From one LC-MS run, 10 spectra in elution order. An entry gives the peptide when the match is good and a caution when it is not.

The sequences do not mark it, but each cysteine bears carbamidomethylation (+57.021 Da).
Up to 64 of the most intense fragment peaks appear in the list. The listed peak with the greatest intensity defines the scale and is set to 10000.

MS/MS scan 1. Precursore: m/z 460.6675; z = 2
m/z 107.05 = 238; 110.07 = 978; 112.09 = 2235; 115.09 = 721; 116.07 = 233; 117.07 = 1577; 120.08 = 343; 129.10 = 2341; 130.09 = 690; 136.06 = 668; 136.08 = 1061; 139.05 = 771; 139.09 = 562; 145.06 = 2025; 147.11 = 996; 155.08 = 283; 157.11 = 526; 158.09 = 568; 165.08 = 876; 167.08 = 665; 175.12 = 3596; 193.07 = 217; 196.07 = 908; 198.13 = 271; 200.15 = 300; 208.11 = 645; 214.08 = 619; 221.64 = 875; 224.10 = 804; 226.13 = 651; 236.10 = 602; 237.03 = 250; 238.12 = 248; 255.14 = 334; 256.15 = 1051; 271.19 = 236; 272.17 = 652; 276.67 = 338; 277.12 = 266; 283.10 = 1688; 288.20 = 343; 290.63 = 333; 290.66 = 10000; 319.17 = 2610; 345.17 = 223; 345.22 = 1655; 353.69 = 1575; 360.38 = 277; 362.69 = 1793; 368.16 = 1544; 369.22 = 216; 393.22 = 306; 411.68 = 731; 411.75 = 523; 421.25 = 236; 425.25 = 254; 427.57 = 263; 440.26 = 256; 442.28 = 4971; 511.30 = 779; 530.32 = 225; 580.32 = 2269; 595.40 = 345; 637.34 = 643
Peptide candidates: {"SGS[Phospho]S[Phospho]PGLR": 0.98}
Error: +0.3 ppm | Share of listed intensity explained: 36% | Species: Homo sapiens
Matched peaks: 112.09: imm. R-17, 117.07: a2, 145.06: b2, 157.11: y1-18, 158.09: y1-17, 175.12: y1, 214.08: b3-98, 221.64: y4^2+, 256.15: y5-98^2+, 288.20: y2, 345.22: y3, 368.16: y7-98^2+, 411.68: prec-98^2+, 425.25: y4-17, 442.28: y4, 511.30: y5-98

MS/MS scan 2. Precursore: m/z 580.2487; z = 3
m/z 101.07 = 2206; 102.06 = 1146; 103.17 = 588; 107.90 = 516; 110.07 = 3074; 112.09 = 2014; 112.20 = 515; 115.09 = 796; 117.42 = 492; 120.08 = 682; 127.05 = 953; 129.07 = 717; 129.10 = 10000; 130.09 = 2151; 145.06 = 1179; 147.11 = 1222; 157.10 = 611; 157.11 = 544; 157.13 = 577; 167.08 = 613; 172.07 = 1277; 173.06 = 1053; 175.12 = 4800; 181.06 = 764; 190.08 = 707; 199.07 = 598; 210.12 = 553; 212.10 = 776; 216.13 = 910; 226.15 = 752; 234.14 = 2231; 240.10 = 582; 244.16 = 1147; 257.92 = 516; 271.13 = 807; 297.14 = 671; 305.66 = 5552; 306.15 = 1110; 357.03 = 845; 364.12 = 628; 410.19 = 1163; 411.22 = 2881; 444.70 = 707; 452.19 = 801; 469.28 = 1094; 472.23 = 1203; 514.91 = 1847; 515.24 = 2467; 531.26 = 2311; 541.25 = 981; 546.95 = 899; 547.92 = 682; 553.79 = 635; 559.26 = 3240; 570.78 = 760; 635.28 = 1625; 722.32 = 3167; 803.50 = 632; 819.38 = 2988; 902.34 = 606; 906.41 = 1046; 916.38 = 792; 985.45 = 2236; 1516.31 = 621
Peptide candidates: {"RNSNSPPS[Phospho]PSSMNQR": 0.65, "RNSNS[Phospho]PPSPSSMNQR": 0.35}
Species: Homo sapiens
Matched peaks, taking the likeliest candidate: 101.07: imm. Q, 112.09: imm. R-17, 157.11: y1-18, 175.12: y1, 271.13: b5-18^2+, 410.19: y7^2+, 444.70: y8-98^2+, 472.23: b4, 531.26: a5, 541.25: b5-18, 559.26: b5, 722.32: y6, 819.38: y7, 985.45: y9-98

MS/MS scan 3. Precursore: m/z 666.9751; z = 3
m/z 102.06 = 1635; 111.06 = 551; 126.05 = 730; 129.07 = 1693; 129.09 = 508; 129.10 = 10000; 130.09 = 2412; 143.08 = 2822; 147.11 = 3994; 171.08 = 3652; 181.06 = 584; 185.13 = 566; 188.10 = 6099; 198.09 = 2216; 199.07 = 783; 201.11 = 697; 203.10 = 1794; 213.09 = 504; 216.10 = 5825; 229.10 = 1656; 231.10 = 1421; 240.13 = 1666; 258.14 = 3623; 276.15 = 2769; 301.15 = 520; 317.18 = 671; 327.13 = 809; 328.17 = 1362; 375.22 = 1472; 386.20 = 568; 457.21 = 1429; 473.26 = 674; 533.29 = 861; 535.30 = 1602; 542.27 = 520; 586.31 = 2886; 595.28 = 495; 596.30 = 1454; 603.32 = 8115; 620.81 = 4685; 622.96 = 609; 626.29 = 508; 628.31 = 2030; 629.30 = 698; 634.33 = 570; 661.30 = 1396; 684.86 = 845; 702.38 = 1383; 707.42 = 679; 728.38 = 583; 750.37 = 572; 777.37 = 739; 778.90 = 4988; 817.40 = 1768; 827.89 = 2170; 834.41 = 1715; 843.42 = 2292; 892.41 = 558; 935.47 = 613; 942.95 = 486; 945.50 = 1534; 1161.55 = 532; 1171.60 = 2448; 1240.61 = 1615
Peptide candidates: {"NTETSKS[Phospho]PEKDVPMVEK": 0.99}
Error: +0.9 ppm | Share of listed intensity explained: 77% | Species: Homo sapiens
Matched peaks: 102.06: imm. E, 129.10: y1-18, 130.09: y1-17, 147.11: y1, 188.10: a2, 198.09: b2-18, 199.07: b2-17, 201.11: int PM-28, 203.10: int TE-28, 213.09: int TE-18, 216.10: b2, 229.10: int PM, 231.10: int TE, 258.14: y2-18, 276.15: y2, 317.18: int TSK, 327.13: b3-18, 328.17: int VPM, 375.22: y3, 457.21: int PMVE, 473.26: y8^2+, 586.31: y10^2+, 595.28: y15^3+, 603.32: y5, 620.81: y11-98^2+, 661.30: prec-17^3+, 684.86: y12-98^2+, 702.38: y6, 728.38: y13-98^2+, 777.37: y13^2+, 778.90: y14-98^2+, 817.40: y7, 827.89: y14^2+, 843.42: y15-98^2+, 892.41: y15^2+, 942.95: y16^2+, 945.50: y8, 1171.60: y10, 1240.61: y11-98

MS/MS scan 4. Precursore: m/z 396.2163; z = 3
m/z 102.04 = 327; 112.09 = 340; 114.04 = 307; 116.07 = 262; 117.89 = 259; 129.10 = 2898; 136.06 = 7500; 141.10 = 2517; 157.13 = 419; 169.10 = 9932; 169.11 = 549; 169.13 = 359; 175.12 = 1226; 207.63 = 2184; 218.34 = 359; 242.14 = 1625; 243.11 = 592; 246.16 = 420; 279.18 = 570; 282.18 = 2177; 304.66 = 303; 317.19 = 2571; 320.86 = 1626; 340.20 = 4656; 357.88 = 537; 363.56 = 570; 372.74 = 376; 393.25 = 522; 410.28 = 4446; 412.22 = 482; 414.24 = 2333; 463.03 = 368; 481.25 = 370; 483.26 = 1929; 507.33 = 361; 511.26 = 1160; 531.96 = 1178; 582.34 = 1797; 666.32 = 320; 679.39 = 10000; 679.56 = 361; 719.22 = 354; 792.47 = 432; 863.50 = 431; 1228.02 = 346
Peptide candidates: {"KPALPVS[Phospho]PAAR": 0.99}
Error: -0.0 ppm | Share of listed intensity explained: 71% | Species: Homo sapiens
Matched peaks: 112.09: imm. R-17, 141.10: int PA-28, 169.10: int PA, 175.12: y1, 207.63: y4^2+, 242.14: y5-98^2+, 246.16: y2, 279.18: b3-18, 282.18: int PAL, 317.19: y3, 340.20: y7-98^2+, 363.56: prec-98^3+, 393.25: b4-17, 410.28: b4, 414.24: y4, 481.25: y9^2+, 483.26: y5-98, 507.33: b5, 582.34: y6-98, 679.39: y7-98, 792.47: y8-98, 863.50: y9-98

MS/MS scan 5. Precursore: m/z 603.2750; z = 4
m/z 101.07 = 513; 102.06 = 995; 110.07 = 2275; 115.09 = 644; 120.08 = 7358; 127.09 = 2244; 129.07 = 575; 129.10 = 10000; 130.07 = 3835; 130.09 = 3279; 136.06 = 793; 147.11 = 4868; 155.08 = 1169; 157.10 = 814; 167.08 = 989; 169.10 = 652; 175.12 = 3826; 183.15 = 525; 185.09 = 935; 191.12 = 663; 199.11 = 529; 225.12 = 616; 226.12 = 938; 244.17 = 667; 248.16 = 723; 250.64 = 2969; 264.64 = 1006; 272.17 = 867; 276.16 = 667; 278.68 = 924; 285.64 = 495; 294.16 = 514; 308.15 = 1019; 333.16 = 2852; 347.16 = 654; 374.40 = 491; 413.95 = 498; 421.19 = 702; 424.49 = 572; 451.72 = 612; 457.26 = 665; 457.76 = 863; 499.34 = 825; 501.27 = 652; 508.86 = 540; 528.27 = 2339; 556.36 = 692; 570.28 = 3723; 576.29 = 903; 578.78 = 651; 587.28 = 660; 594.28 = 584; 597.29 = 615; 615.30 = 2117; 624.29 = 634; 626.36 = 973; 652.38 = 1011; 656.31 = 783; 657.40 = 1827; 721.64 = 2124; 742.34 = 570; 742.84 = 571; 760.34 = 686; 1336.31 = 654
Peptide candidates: {"SRFHSPSTTWSPNKDT[Phospho]PQEK": 0.50, "SRFHSPSTTWS[Phospho]PNKDTPQEK": 0.40}
Species: Homo sapiens
Matched peaks, taking the likeliest candidate: 101.07: imm. Q, 102.06: imm. E, 110.07: imm. H, 120.08: imm. F, 129.10: y1-18, 130.09: y1-17, 147.11: y1, 264.64: b4^2+, 276.16: y2, 308.15: b5^2+, 501.27: y4, 528.27: b4, 578.78: prec-98^4+, 594.28: b10^2+, 597.29: b5-18, 615.30: b5

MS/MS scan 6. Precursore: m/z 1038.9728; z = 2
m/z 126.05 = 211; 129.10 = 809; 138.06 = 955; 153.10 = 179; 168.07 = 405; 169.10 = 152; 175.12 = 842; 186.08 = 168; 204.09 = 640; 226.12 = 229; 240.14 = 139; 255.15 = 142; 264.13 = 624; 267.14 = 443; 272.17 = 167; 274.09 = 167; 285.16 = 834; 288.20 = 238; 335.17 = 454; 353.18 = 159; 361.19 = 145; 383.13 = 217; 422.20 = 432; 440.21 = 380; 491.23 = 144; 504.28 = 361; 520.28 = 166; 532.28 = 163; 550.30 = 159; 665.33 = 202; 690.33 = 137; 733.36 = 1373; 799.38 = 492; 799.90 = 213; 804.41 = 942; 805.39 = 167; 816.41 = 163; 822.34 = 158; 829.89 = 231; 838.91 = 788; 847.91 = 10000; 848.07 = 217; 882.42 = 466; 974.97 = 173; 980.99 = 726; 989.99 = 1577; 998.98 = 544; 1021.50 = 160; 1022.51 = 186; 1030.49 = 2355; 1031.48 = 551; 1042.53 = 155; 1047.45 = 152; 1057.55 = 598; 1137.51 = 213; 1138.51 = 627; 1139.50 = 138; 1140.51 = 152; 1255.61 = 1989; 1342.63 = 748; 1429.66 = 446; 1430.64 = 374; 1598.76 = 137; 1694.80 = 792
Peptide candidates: {"KSS[Phospho]PPASSPQPEAPTSSWR": 0.98}
Error: -0.1 ppm | Share of listed intensity explained: 66% | Species: Homo sapiens
Matched peaks: 169.10: int PA, 175.12: y1, 226.12: int PQ, 285.16: b3-98, 353.18: int PPAS, 361.19: y2, 383.13: b3, 440.21: int PPASS, 550.30: b6-98, 733.36: y6, 799.38: y15^2+, 804.41: y7, 822.34: b8, 838.91: y16-18^2+, 847.91: y16^2+, 882.42: y17-98^2+, 989.99: prec-98^2+, 1030.49: y9, 1047.45: b10, 1255.61: y11, 1342.63: y12, 1429.66: y13, 1694.80: y16

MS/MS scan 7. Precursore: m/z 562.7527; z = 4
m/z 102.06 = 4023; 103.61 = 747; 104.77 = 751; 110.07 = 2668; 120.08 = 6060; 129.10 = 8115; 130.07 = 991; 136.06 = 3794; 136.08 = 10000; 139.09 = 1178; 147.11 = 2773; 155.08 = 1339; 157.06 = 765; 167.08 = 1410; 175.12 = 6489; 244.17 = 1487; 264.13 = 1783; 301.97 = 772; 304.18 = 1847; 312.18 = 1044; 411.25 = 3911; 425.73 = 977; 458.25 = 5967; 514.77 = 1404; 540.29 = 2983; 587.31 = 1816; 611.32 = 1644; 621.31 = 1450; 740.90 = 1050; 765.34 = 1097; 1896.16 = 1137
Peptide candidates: {"RFPGYDSES[Phospho]KEFNAEVHR": 0.45, "RFPGYDS[Phospho]ESKEFNAEVHR": 0.40}
Species: Homo sapiens
Matched peaks, taking the likeliest candidate: 102.06: imm. E, 110.07: imm. H, 120.08: imm. F, 136.08: imm. Y, 155.08: int PG, 175.12: y1, 304.18: b2, 312.18: y2, 411.25: y3, 458.25: b4, 540.29: y4, 611.32: y5, 621.31: b5, 765.34: y13-98^2+

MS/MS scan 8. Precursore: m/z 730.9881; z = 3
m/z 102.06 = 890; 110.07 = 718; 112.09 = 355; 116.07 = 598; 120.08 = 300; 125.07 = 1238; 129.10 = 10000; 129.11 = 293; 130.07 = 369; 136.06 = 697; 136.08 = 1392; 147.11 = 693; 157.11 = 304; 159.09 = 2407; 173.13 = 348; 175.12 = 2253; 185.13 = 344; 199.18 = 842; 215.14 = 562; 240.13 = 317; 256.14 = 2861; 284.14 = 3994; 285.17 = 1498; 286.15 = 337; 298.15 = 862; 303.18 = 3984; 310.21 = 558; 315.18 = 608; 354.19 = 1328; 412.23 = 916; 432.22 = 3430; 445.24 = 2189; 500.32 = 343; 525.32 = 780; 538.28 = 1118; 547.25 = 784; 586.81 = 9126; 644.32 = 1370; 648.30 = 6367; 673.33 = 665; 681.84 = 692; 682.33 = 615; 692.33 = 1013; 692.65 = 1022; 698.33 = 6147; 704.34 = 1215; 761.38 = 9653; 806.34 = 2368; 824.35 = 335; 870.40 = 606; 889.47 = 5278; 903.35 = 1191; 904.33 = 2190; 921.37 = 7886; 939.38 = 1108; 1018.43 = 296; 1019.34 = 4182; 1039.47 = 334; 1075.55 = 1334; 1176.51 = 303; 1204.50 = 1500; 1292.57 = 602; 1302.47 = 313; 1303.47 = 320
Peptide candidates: {"RQS[Phospho]SSYDDPWKITDEQR": 0.95}
Error: +2.1 ppm | Share of listed intensity explained: 76% | Species: Homo sapiens
Matched peaks: 102.06: imm. E, 112.09: imm. R-17, 129.11: a1, 136.08: imm. Y, 157.11: y1-18, 159.09: imm. W, 175.12: y1, 215.14: int IT, 256.14: int PW-28, 284.14: int PW, 285.17: b2, 286.15: y2-17, 303.18: y2, 315.18: int WK, 354.19: b3-98, 432.22: y3, 445.24: y7^2+, 525.32: int PWKI, 538.28: y8^2+, 547.25: y4, 586.81: y9^2+, 644.32: y10^2+, 648.30: y5, 698.33: prec-98^3+, 761.38: y6, 806.34: b7-98, 870.40: y14^2+, 889.47: y7, 904.33: b7, 921.37: b8-98, 1019.34: b8, 1075.55: y8, 1204.50: b10-98, 1302.47: b10, 1303.47: b10 iso1

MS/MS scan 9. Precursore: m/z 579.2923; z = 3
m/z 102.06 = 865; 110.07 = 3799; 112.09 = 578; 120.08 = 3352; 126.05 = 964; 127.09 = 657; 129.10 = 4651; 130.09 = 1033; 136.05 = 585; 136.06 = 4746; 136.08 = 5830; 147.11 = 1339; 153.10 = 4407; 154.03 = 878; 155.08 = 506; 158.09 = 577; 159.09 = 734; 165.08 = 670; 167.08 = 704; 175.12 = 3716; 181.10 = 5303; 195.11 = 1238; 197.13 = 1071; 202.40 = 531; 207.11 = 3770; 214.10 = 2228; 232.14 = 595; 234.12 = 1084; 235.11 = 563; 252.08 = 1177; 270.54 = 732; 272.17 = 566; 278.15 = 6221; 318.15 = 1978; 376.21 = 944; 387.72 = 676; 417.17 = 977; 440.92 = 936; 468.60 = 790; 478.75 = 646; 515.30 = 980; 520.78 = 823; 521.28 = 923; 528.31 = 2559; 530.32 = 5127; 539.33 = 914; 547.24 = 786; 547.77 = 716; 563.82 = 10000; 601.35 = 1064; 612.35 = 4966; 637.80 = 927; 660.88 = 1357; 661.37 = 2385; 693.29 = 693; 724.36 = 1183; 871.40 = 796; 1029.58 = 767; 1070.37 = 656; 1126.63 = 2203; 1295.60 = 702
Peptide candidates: {"AYT[Phospho]PPPPLGPHPNLGK": 0.90}
Error: +3.2 ppm | Share of listed intensity explained: 41% | Species: Homo sapiens
Matched peaks: 110.07: imm. H, 129.10: y1-18, 130.09: y1-17, 136.08: imm. Y, 147.11: y1, 207.11: a2, 235.11: b2, 318.15: b3-98, 440.92: y13^3+, 515.30: y10^2+, 528.31: y5, 563.82: y11^2+, 612.35: y12^2+, 660.88: y13^2+, 1029.58: y10, 1126.63: y11

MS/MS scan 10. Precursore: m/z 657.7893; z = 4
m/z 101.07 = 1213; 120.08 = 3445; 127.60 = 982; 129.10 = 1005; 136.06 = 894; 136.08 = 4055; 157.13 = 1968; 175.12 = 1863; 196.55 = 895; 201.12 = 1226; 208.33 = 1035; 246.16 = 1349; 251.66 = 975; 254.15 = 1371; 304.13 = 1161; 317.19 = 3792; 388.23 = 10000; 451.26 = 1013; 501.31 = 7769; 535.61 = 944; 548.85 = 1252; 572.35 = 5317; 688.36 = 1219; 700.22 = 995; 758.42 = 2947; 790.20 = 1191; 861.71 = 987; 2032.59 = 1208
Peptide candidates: {"LSAITMALQYGS[Phospho]ES[Phospho]EEDAALAAAR": 0.50, "LSAITMALQY[Phospho]GSES[Phospho]EEDAALAAAR": 0.15, "LSAITMALQY[Phospho]GS[Phospho]ESEEDAALAAAR": 0.15}
Species: Homo sapiens
Matched peaks, taking the likeliest candidate: 101.07: imm. Q, 136.08: imm. Y, 175.12: y1, 201.12: b2, 246.16: y2, 254.15: b3-18, 304.13: int TMA, 317.19: y3, 388.23: y4, 501.31: y5, 572.35: y6, 688.36: b7, 758.42: y8

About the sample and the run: The sample is from Homo sapiens. Experimental condition: health: multiple myeloma; strain: AMO-1; extract: phosphopeptide enrichment (Fe3+-IMAC). Peptides were generated by digestion with trypsin. The fragmentation method was HCD, and the measurements were made on Q Exactive Plus.